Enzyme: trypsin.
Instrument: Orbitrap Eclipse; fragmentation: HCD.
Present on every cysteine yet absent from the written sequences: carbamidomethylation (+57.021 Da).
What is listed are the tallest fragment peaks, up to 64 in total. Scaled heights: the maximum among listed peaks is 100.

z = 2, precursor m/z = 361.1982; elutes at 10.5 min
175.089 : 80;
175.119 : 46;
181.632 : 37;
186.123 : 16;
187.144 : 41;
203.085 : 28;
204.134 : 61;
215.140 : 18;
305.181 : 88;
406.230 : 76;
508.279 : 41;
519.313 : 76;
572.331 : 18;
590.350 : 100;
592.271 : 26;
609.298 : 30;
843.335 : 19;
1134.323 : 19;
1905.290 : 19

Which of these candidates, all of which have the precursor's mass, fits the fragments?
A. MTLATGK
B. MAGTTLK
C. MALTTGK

Option C, MALTTGK. b and y ions matched to peaks: 3 for A, 3 for B and 6 for C.

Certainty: confident, 99%
What each peak is:
175.089	a2
186.123	y2-H2O
187.144	int LT-CO
203.085	b2
204.134	y2
215.140	int LT
305.181	y3
406.230	y4
519.313	y5
590.350	y6